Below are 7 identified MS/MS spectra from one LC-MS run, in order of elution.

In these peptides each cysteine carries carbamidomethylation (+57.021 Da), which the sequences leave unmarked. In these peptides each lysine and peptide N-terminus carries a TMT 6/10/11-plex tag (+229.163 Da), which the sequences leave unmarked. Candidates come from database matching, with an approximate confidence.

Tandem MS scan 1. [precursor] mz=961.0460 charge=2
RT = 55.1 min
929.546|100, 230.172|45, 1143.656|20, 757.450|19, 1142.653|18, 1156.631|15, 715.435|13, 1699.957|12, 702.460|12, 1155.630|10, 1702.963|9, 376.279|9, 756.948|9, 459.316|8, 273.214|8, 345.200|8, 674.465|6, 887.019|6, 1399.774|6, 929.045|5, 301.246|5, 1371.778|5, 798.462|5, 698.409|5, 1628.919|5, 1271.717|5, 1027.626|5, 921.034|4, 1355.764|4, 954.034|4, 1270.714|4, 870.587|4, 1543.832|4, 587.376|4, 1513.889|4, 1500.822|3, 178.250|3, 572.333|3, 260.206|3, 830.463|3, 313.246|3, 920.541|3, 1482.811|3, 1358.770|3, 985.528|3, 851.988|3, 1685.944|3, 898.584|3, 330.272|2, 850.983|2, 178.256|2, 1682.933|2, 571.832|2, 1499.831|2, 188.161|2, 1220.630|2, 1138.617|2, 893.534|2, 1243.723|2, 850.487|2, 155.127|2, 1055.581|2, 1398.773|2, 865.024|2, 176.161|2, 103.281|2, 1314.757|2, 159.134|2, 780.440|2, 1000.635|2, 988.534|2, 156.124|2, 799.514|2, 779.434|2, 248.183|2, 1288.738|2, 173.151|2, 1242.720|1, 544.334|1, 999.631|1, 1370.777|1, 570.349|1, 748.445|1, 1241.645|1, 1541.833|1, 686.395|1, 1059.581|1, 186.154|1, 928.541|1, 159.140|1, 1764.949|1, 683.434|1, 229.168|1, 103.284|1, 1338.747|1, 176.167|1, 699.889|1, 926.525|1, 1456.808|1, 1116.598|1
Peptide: DKPVEDQQM(ox)K
Certainty: 90%
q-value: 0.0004 | Organism: Desulfitobacterium hafniense | Observed mass: 1920.077 Da
Matched peaks: 230.172 [cleaved tag] | 345.200 [b1] | 376.279 [y1] | 459.316 [y2-CH4SO] | 571.832 [b6²⁺] | 587.376 [y3-CH4SO] | 674.465 [a2] | 699.889 [b8²⁺] | 702.460 [b2] | 715.435 [y4-CH4SO] | 779.434 [y4] | 780.440 [y9-NH3²⁺] | 799.514 [b3] | 830.463 [y5-CH4SO] | 870.587 [a4] | 898.584 [b4] | 929.045 [prec-CH4SO²⁺] | 999.631 [a5] | 1027.626 [b5] | 1142.653 [b6] | 1143.656 [b6 iso1] | 1155.630 [y8-CH4SO] | 1242.720 [a7] | 1243.723 [a7 iso1] | 1270.714 [b7] | 1271.717 [b7 iso1] | 1370.777 [a8] | 1398.773 [b8]

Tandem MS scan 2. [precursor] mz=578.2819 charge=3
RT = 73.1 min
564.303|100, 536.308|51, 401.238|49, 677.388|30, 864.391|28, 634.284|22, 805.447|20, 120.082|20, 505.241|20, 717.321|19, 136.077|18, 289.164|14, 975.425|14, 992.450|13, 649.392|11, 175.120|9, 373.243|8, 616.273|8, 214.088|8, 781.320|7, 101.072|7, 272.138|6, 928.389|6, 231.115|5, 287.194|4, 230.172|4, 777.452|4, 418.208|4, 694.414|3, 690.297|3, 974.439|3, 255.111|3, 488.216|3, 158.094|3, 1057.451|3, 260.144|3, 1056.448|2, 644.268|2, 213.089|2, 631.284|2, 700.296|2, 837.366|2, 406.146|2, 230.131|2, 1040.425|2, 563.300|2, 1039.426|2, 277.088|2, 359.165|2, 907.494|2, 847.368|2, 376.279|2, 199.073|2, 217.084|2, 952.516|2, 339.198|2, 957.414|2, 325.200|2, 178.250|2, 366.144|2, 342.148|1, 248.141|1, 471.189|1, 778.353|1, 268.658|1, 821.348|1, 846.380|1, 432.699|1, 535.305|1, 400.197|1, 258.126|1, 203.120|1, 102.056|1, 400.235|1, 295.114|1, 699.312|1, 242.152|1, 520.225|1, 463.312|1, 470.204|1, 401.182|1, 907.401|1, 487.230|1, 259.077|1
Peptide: GNYIQFM(ox)ESENR
Certainty: 99%
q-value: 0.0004 | Organism: Desulfitobacterium hafniense | Observed mass: 1731.824 Da
Matched peaks: 101.072 [immonium Q] | 102.056 [immonium E] | 120.082 [immonium F] | 136.077 [immonium Y] | 158.094 [y1-NH3] | 175.120 [y1] | 199.073 [int(ES-H2O)] | 217.084 [int(ES)] | 230.172 [cleaved tag] | 242.152 [int(IQ)] | 259.077 [int(M(ox)E-H2O)] | 272.138 [y2-NH3] | 277.088 [int(M(ox)E)] | 287.194 [b1] | 289.164 [y2] | 295.114 [int(FM(ox))] | 373.243 [a2] | 400.197 [y3-H2O] | 401.182 [y3-NH3] | 401.238 [b2] | 418.208 [y3] | 487.230 [y4-H2O] | 488.216 [y4-NH3] | 505.241 [y4] | 536.308 [a3] | 564.303 [b3] | 616.273 [y5-H2O] | 634.284 [y5] | 649.392 [a4] | 677.388 [b4] | 717.321 [y6-CH4SO] | 777.452 [a5] | 781.320 [y6] | 805.447 [b5] | 864.391 [y7-CH4SO] | 928.389 [y7] | 952.516 [b6] | 992.450 [y8-CH4SO] | 1039.426 [y8-NH3] | 1040.425 [y8-NH3 iso1] | 1056.448 [y8] | 1057.451 [y8 iso1]

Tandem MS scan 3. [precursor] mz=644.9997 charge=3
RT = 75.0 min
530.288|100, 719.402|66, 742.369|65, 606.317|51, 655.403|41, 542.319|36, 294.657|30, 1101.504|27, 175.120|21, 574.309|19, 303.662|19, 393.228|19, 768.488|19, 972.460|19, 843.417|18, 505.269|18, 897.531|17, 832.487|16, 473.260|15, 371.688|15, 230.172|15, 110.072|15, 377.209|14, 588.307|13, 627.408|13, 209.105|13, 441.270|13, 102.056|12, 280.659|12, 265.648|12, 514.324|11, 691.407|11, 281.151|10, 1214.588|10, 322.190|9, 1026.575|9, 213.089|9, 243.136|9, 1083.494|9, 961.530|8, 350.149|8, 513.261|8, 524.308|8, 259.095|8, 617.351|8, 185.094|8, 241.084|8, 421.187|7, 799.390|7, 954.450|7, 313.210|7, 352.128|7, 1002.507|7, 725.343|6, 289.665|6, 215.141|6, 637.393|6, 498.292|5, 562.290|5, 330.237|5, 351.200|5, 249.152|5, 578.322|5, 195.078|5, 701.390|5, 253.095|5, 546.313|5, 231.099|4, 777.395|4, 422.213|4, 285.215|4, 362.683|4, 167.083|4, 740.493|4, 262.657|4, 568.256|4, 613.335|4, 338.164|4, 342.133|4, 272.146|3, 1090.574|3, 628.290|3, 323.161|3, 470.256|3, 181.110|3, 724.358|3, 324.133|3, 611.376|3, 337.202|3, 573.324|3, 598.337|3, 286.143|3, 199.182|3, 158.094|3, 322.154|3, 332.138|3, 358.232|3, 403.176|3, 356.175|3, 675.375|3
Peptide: M(ox)QTLIEETPDHAFR
Certainty: 99%
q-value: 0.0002 | Organism: Desulfitobacterium hafniense | Observed mass: 1931.977 Da
Matched peaks: 102.056 [immonium E] | 110.072 [immonium H] | 158.094 [y1-NH3] | 175.120 [y1] | 181.110 [int(HA-CO)] | 185.094 [int(PD-CO)] | 209.105 [int(HA)] | 213.089 [int(PD)] | 215.141 [int(TL)] | 230.172 [cleaved tag] | 231.099 [int(ET)] | 241.084 [int(EE-H2O)] | 243.136 [int(IE)] | 253.095 [int(DH)] | 259.095 [int(EE)] | 265.648 [y4²⁺] | 322.190 [y2] | 323.161 [y5²⁺] | 324.133 [int(DHA)] | 350.149 [int(PDH)] | 356.175 [int(HAF)] | 362.683 [y6-H2O²⁺] | 371.688 [y6²⁺] | 377.209 [b1] | 393.228 [y3] | 421.187 [int(PDHA)] | 422.213 [y7²⁺] | 441.270 [b2-CH4SO] | 505.269 [b2] | 513.261 [y4-NH3] | 530.288 [y4] | 542.319 [b3-CH4SO] | 568.256 [int(PDHAF)] | 578.322 [a3] | 588.307 [b3-H2O] | 606.317 [b3] | 628.290 [y5-NH3] | 655.403 [b4-CH4SO] | 691.407 [a4] | 701.390 [b4-H2O] | 719.402 [b4] | 724.358 [y6-H2O] | 725.343 [y6-NH3] | 742.369 [y6] | 768.488 [b5-CH4SO] | 832.487 [b5] | 843.417 [y7] | 897.531 [b6-CH4SO] | 954.450 [y8-H2O] | 961.530 [b6] | 972.460 [y8] | 1026.575 [b7-CH4SO] | 1083.494 [y9-H2O] | 1090.574 [b7] | 1101.504 [y9] | 1214.588 [y10]

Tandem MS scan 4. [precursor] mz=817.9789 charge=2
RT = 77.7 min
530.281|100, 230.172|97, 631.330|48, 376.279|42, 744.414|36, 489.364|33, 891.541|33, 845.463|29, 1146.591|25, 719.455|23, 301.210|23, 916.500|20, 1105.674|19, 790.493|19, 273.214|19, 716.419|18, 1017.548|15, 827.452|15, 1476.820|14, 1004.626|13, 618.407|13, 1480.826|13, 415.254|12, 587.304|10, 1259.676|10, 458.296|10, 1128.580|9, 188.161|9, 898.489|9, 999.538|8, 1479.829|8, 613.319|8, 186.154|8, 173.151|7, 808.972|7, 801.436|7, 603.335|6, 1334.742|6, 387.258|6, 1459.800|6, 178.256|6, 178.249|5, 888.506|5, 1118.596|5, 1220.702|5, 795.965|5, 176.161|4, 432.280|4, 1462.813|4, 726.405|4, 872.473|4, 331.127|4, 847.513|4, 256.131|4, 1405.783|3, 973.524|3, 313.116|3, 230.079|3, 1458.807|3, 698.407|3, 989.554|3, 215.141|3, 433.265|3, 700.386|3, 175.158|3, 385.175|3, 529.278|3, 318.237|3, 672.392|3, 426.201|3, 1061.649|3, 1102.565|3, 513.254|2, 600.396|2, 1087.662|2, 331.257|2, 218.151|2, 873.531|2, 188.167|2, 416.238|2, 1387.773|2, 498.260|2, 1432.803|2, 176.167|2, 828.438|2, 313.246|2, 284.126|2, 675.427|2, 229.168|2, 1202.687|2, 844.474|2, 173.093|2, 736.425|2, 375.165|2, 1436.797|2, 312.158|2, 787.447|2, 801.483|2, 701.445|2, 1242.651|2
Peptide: ANDTITATELK
Certainty: 99%
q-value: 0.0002 | Organism: Desulfitobacterium hafniense | Observed mass: 1633.943 Da
Matched peaks: 173.093 [int(TA)] | 215.141 [int(TI)] | 230.079 [int(ND)] | 230.172 [cleaved tag] | 273.214 [a1] | 301.210 [b1] | 313.116 [int(NDT-H2O)] | 331.127 [int(NDT)] | 376.279 [y1] | 387.258 [a2] | 415.254 [b2] | 489.364 [y2] | 513.254 [b3-NH3] | 530.281 [b3] | 600.396 [y3-H2O] | 603.335 [a4] | 613.319 [b4-H2O] | 618.407 [y3] | 631.330 [b4] | 701.445 [y4-H2O] | 716.419 [a5] | 719.455 [y4] | 726.405 [b5-H2O] | 744.414 [b5] | 790.493 [y5] | 808.972 [prec-H2O²⁺] | 827.452 [b6-H2O] | 828.438 [b6-NH3] | 845.463 [b6] | 873.531 [y6-H2O] | 888.506 [a7] | 891.541 [y6] | 898.489 [b7-H2O] | 916.500 [b7] | 989.554 [a8] | 999.538 [b8-H2O] | 1004.626 [y7] | 1017.548 [b8] | 1087.662 [y8-H2O] | 1105.674 [y8] | 1118.596 [a9] | 1128.580 [b9-H2O] | 1146.591 [b9] | 1202.687 [y9-H2O] | 1220.702 [y9] | 1242.651 [b10-NH3] | 1259.676 [b10] | 1334.742 [y10]

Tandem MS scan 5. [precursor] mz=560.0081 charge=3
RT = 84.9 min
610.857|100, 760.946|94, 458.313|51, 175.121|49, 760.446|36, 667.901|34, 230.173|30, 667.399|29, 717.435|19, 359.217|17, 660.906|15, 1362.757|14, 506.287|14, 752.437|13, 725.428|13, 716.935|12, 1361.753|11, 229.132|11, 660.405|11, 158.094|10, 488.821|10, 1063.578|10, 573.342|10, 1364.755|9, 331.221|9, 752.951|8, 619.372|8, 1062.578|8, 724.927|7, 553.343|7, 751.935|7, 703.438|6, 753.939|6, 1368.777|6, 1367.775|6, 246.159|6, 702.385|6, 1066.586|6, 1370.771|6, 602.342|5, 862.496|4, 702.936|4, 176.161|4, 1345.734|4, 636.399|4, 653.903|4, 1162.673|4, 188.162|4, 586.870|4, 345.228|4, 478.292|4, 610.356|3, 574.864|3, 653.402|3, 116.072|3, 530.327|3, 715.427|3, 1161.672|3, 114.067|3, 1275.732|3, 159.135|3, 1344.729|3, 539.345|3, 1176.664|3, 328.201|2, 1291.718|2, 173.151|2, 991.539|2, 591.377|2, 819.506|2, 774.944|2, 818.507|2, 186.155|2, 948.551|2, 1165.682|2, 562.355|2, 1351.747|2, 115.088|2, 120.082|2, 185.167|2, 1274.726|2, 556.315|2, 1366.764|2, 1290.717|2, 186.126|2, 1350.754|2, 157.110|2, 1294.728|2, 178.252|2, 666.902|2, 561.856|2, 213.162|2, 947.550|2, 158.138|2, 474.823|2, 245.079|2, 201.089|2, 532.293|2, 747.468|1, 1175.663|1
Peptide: EFLKEDLVAR
Certainty: 99%
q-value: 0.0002 | Organism: Desulfitobacterium hafniense | Observed mass: 1677.002 Da
Matched peaks: 120.082 [immonium F] | 157.110 [y1-H2O] | 158.094 [y1-NH3] | 175.121 [y1] | 185.167 [int(LV-CO)] | 213.162 [int(LV)] | 229.132 [y2-NH3] | 230.173 [cleaved tag] | 245.079 [int(ED)] | 246.159 [y2] | 328.201 [y3-NH3] | 331.221 [a1] | 345.228 [y3] | 359.217 [b1] | 458.313 [y4] | 478.292 [a2] | 488.821 [b4²⁺] | 506.287 [b2] | 530.327 [y7²⁺] | 553.343 [b5²⁺] | 556.315 [y5-NH3] | 573.342 [y5] | 586.870 [y8²⁺] | 591.377 [a3] | 602.342 [b6-NH3²⁺] | 610.857 [b6²⁺] | 619.372 [b3] | 660.405 [y9²⁺] | 660.906 [y9²⁺ iso1] | 667.399 [b7²⁺] | 667.901 [b7²⁺ iso1] | 702.385 [y6] | 715.427 [int(LKED)] | 716.935 [b8²⁺] | 717.435 [b8²⁺ iso1] | 747.468 [int(FLKE)]

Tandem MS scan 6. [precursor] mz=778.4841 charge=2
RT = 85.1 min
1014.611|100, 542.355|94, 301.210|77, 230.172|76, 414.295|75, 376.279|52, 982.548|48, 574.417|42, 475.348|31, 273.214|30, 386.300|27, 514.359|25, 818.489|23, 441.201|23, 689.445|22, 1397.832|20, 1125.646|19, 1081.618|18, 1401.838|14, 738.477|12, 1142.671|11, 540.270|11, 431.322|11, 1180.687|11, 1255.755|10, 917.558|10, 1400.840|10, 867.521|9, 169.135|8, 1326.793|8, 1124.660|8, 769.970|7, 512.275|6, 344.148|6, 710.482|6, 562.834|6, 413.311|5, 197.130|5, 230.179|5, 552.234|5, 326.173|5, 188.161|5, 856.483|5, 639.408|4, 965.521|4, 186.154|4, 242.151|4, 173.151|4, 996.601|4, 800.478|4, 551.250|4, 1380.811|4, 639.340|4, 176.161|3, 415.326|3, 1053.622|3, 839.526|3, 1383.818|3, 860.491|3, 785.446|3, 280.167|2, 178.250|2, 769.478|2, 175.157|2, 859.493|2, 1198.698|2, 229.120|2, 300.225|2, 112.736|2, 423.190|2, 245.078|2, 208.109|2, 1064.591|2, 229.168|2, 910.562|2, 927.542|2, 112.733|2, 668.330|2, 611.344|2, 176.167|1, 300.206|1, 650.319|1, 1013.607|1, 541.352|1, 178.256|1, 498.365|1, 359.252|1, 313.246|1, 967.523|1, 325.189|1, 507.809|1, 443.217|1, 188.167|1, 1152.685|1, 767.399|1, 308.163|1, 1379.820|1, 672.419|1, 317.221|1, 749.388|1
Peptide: AIQPVEDVVK
Certainty: 99%
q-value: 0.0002 | Organism: Desulfitobacterium hafniense | Observed mass: 1554.954 Da
Matched peaks: 169.135 [int(PV-CO)] | 197.130 [int(PV)] | 229.120 [int(VE)] | 230.172 [cleaved tag] | 242.151 [int(IQ)] | 245.078 [int(ED)] | 273.214 [a1] | 301.210 [b1] | 308.163 [int(PVE-H2O)] | 325.189 [int(QPV)] | 326.173 [int(PVE)] | 344.148 [int(VED)] | 359.252 [y1-NH3] | 376.279 [y1] | 386.300 [a2] | 414.295 [b2] | 441.201 [int(PVED)] | 443.217 [int(VEDV)] | 475.348 [y2] | 507.809 [y7²⁺] | 514.359 [a3] | 540.270 [int(PVEDV)] | 542.355 [b3] | 562.834 [y8-H2O²⁺] | 574.417 [y3] | 639.340 [int(PVEDVV)] | 639.408 [b4] | 672.419 [y4-NH3] | 689.445 [y4] | 710.482 [a5] | 738.477 [b5] | 769.478 [prec-H2O²⁺] | 769.970 [prec-NH3²⁺] | 800.478 [y5-H2O] | 818.489 [y5] | 839.526 [a6] | 867.521 [b6] | 917.558 [y6] | 965.521 [b7-NH3] | 982.548 [b7] | 996.601 [y7-H2O] | 1014.611 [y7] | 1053.622 [a8] | 1064.591 [b8-NH3] | 1081.618 [b8] | 1124.660 [y8-H2O] | 1125.646 [y8-NH3] | 1142.671 [y8] | 1152.685 [a9] | 1180.687 [b9] | 1255.755 [y9]

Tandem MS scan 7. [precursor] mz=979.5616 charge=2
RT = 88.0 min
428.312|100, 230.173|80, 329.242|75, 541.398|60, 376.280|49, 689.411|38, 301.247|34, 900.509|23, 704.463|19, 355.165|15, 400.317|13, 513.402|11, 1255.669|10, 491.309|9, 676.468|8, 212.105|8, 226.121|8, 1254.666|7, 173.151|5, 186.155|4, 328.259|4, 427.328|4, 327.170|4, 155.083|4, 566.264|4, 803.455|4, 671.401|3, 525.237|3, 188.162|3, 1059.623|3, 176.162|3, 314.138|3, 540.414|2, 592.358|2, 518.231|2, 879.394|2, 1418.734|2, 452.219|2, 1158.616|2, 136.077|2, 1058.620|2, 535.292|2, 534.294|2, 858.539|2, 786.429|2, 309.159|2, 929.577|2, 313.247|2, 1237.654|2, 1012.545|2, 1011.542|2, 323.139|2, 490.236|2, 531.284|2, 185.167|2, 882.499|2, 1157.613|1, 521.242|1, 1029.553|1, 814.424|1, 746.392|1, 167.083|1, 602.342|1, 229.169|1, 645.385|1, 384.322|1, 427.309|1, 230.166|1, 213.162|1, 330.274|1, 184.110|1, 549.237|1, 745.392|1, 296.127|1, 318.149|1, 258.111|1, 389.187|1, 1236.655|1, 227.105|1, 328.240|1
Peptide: VVIYPGAEPNPTDK
Certainty: 99%
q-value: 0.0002 | Organism: Desulfitobacterium hafniense | Observed mass: 1957.109 Da
Matched peaks: 136.077 [immonium Y] | 155.083 [int(PG)] | 184.110 [int(PN-CO)] | 185.167 [int(VI-CO)] | 212.105 [int(PN)] | 213.162 [int(VI)] | 226.121 [int(PGA)] | 227.105 [int(EP)] | 230.173 [cleaved tag] | 258.111 [int(GAE)] | 296.127 [int(PTD-H2O)] | 301.247 [a1] | 309.159 [int(PNP)] | 314.138 [int(PTD)] | 318.149 [int(YPG)] | 329.242 [b1] | 355.165 [int(PGAE)] | 376.280 [y1] | 389.187 [int(YPGA)] | 400.317 [a2] | 428.312 [b2] | 452.219 [int(PGAEP)] | 491.309 [y2] | 513.402 [a3] | 525.237 [int(PNPTD)] | 541.398 [b3] | 566.264 [int(PGAEPN)] | 592.358 [y3] | 671.401 [y4-H2O] | 676.468 [a4] | 689.411 [y4] | 704.463 [b4] | 786.429 [y5-NH3] | 803.455 [y5] | 858.539 [b6] | 882.499 [y6-H2O] | 900.509 [y6] | 929.577 [b7] | 1011.542 [y7-H2O] | 1012.545 [y7-H2O iso1] | 1029.553 [y7] | 1058.620 [b8] | 1059.623 [b8 iso1] | 1157.613 [y9] | 1158.616 [y9 iso1] | 1236.655 [y10-H2O] | 1254.666 [y10]

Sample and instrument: The sample originates from Desulfitobacterium hafniense DCB-2. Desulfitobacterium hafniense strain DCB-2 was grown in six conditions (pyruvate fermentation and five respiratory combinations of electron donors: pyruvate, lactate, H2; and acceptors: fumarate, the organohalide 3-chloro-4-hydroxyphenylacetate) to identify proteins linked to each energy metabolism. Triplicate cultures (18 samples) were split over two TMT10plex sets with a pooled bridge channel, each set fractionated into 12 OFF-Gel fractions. Sample conditions: strain: DCB-2; material: cells; extract: OFF-Gel peptide fraction; fraction: 02. Proteolysis: trypsin. Recorded with HCD fragmentation (instrument: Orbitrap Fusion Lumos).